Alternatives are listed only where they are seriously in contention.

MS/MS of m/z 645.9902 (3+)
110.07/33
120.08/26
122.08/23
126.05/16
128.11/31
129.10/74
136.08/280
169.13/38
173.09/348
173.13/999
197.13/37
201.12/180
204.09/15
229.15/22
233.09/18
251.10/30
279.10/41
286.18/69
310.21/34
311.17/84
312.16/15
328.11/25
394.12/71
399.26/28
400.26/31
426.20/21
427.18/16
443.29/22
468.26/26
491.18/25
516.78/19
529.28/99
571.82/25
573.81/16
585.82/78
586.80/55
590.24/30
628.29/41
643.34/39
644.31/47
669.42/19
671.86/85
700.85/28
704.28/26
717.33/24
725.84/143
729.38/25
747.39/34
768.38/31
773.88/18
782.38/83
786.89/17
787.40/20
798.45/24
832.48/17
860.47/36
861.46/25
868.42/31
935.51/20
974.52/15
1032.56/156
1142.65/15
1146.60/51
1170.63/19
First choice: SIYDDPVNPHERINIPG
Probability correct: 0.99
Chemical formula: C85H130N24O28
Monoisotopic mass: 1934.9486 Da
Explained intensity: 69%
Backbone bonds with an ion: 10 of 16
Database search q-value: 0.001
From protein: Uncharacterized protein LOC103524647 isoform X1 (LOC103524647, A0A1S3DUM4)
Position in protein: 87-103
Species: Diaphorina citri
Precursor neutral mass: 1934.949 Da
Residues whose order the peaks leave open: S1-I2, P6-V7, E11-N14, P16-G17
Labelled peaks:
110.07/33 (imm. H)
120.08/26 (n/a)
122.08/23 (n/a)
126.05/16 (n/a)
128.11/31 (n/a)
129.10/74 (n/a)
136.08/280 (imm. Y)
169.13/38 (internal PV-CO)
173.09/348 (y2)
173.13/999 (a2)
197.13/37 (internal PV)
201.12/180 (b2)
204.09/15 (n/a)
229.15/22 (n/a)
233.09/18 (n/a)
251.10/30 (internal YD-CO)
279.10/41 (internal YD)
286.18/69 (y3)
310.21/34 (n/a)
311.17/84 (internal PVN)
312.16/15 (internal DPV)
328.11/25 (internal DDP)
394.12/71 (internal YDD)
399.26/28 (n/a)
400.26/31 (n/a)
426.20/21 (internal DPVN)
427.18/16 (internal DDPV)
443.29/22 (n/a)
468.26/26 (y8++)
491.18/25 (internal YDDP)
516.78/19 (y9++)
529.28/99 (n/a)
571.82/25 (n/a)
573.81/16 (y10++)
585.82/78 (n/a)
586.80/55 (n/a)
590.24/30 (n/a)
628.29/41 (n/a)
643.34/39 (n/a)
644.31/47 (n/a)
669.42/19 (n/a)
671.86/85 (y12++)
700.85/28 (n/a)
704.28/26 (n/a)
717.33/24 (n/a)
725.84/143 (n/a)
729.38/25 (y13++)
747.39/34 (internal PHERIN)
768.38/31 (n/a)
773.88/18 (n/a)
782.38/83 (n/a)
786.89/17 (y14++)
787.40/20 (y14++ isotope)
798.45/24 (y7)
832.48/17 (n/a)
860.47/36 (n/a)
861.46/25 (n/a)
868.42/31 (y15++)
935.51/20 (y8)
974.52/15 (n/a)
1032.56/156 (y9)
1142.65/15 (n/a)
1146.60/51 (y10)
1170.63/19 (n/a)

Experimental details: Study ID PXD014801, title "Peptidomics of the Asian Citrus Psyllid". This one is from Diaphorina citri. Protease: none. Note that the instrument was Orbitrap Fusion Lumos.